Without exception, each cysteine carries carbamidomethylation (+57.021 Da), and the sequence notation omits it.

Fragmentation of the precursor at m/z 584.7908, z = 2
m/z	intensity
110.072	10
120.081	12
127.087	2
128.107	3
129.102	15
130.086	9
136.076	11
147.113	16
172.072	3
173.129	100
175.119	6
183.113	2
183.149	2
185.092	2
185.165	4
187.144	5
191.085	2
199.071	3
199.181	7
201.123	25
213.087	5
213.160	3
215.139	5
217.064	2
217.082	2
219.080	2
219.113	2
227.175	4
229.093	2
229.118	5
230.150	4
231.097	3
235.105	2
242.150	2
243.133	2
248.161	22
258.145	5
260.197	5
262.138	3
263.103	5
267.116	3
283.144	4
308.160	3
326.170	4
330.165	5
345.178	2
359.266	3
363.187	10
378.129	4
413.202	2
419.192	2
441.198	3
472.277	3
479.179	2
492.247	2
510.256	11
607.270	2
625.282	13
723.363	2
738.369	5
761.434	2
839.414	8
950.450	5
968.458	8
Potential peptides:
#1 SLETIDFDTK, very high
Theoretical neutral mass: 1167.5659 Da
Backbone bonds with an ion: 8 of 9
Protein's organism: Spodoptera frugiperda
Neutral mass: 1167.567 Da
Order taken from the database: S1-L2
Explained peaks:
y1 147.113
y2 248.161
y3 363.187
y4 510.256
y5 625.282
y6 738.369
y7 839.414
y8 968.458
b2 201.123
b3 330.165
y1-H2O 129.102
y1-NH3 130.086
y2-H2O 230.150
y3-H2O 345.178
y4-H2O 492.247
y5-H2O 607.270
y8-H2O 950.450
b2-H2O 183.113
b4-H2O 413.202
a2 173.129
int. TI-CO 187.144
int. DT-H2O 199.071
int. ET-H2O 213.087
int. TI 215.139
int. DT 217.082
int. ID 229.118
int. ET 231.097
int. LE 243.133
int. DF 263.103
int. DFD 378.129
int. DFDT 479.179
F immonium 120.081

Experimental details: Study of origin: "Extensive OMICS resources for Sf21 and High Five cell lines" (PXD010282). The study covers Spodoptera frugiperda and Trichoplusia ni. The protease here was trypsin. Note that fragments of known charge are reported as if singly charged.